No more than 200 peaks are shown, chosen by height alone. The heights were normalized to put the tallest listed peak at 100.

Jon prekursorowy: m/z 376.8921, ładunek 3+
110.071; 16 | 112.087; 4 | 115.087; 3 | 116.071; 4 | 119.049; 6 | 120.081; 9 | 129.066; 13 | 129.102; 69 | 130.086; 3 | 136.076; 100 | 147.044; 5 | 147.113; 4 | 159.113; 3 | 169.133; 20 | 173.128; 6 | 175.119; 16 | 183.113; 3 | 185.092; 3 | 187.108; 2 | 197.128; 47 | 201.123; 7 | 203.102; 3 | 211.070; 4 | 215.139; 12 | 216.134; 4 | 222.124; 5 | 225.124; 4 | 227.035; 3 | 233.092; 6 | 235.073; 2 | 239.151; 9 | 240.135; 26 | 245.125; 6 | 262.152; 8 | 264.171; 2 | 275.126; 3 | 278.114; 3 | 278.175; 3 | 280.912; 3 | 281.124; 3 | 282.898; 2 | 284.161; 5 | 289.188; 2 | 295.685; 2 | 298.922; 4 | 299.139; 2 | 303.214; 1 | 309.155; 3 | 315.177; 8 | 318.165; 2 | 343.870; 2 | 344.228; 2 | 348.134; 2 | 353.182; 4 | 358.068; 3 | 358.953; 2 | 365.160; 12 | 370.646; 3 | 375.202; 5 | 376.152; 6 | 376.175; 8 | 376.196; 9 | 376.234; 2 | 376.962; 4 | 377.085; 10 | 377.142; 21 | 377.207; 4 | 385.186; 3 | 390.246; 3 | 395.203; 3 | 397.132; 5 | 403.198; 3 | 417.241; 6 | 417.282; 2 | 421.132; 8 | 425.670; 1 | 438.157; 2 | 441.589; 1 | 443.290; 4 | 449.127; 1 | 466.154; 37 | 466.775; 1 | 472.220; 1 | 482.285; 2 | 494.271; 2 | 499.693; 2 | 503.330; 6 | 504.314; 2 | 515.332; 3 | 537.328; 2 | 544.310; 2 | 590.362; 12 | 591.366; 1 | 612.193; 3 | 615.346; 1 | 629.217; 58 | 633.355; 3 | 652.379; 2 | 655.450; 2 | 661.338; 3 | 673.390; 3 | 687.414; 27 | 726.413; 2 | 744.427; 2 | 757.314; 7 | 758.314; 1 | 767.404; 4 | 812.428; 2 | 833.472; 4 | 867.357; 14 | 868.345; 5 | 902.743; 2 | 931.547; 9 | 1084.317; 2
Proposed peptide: VPVSLESKKAA, probable
Chemical formula: C50H89N13O16
Monoisotopic mass: 1127.6550 Da
Error: -0.5 ppm
Explained intensity: 11%
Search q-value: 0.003
From protein: SAP domain-containing ribonucleoprotein (SARNP, P82979)
Location: 112-122
Labelled peaks:
289.188 y3
417.282 y4
504.314 y5
633.355 y6
833.472 y8
417.241 y8(2+)
466.775 y9(2+)
343.870 y10(3+)
197.128 b2
615.346 y6-H2O
169.133 a2
Probable second peptide in the scan: YYNPSLKSR, 3+, precursor 376.53. Ions: y1 175.119, y2 262.152, y3 390.246, y4 503.330, y5 590.362, y6 687.414

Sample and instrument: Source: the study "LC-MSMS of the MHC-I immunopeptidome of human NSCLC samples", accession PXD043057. Biological source: Homo sapiens. Experimental condition: material: lung tumor tissue; clinical group: non-small cell lung carcinoma; extract: MHC class I immunoprecipitation (W6/32), eluted peptides. The peptides went into the measurement without being digested by a protease. What were the spectra measured on? orbitrap.